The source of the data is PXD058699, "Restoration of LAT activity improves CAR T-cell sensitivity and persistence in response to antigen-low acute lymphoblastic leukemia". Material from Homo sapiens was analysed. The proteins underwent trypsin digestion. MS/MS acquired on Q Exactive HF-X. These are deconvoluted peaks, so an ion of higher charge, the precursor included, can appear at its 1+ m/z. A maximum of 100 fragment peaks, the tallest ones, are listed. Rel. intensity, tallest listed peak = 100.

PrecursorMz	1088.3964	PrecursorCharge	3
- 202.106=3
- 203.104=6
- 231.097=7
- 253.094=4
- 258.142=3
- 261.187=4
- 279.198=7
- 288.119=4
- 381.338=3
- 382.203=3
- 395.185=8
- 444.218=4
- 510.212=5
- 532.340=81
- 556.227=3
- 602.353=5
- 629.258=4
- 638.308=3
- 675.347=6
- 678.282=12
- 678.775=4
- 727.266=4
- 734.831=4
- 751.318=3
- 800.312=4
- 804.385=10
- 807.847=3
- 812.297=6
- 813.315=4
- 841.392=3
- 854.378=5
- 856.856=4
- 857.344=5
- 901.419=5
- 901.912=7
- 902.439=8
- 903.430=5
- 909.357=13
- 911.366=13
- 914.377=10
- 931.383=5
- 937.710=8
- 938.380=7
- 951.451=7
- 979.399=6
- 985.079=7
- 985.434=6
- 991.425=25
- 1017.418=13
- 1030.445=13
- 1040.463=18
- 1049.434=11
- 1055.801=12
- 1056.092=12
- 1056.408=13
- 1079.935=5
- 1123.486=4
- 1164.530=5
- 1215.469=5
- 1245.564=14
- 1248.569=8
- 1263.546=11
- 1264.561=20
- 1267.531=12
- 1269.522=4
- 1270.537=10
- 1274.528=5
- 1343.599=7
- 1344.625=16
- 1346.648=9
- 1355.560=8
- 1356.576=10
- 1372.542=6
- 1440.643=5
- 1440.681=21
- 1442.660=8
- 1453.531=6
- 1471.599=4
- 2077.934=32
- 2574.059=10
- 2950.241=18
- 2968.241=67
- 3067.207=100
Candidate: WAHDKFS[+79.9663]GEEGEIEDDES[+79.9663]GT[+79.9663]ENREEK
ID confidence: good
Modified residues: phosphorylation on S7, phosphorylation on S18 and phosphorylation on T20; Calculated monoisotopic mass: 3262.1690 Da; Mass error: -0.5 ppm; Matched intensity: 9%; Species: Homo sapiens; Observed mass: 3262.167 Da; Order taken from the database: W1-H3, F6-T20, N22-R23, E24-K26
Peak assignments:
mz,ion
203.10,y3 2+
675.35,y5
804.39,y6
395.19,b3
510.21,b4
638.31,b5
444.22,y7-H3PO4 2+
556.23,y9-H3PO4 2+
1040.46,b9-H3PO4
734.83,b13-H3PO4 2+
914.38,b16-H3PO4 2+